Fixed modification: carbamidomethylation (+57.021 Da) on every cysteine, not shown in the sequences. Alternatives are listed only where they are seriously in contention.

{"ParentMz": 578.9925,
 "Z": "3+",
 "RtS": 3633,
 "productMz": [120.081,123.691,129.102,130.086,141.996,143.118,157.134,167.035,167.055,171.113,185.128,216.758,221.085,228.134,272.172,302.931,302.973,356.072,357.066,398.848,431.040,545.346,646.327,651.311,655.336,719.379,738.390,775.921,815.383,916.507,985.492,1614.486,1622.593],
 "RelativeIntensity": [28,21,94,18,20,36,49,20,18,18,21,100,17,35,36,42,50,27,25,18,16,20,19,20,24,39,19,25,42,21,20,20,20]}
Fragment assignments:
ion	m/z
y1-H2O	129.10
y1-NH3	130.09
a2	157.13
b2	185.13
y4	545.35
y10-H2O²⁺	646.33
y10²⁺	655.34
y11²⁺	719.38
b12²⁺	738.39
y12²⁺	775.92
y7	916.51
Best match: ALIKEYTEEIERLK
Confidence in the match: probable
Formula: C78H131N19O25; Precursor error: -0.4 ppm; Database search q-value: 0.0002; Observed mass: 1733.956 Da

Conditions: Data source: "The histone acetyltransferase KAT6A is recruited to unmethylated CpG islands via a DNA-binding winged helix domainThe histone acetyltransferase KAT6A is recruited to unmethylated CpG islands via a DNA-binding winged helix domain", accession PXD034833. The sample is from Homo sapiens. Conditions of this sample: strain: HEK293; material: cells; extract: FLAG immunoprecipitation. Peptides were produced with trypsin as the protease. Data were collected with HCD fragmentation on Q Exactive HF.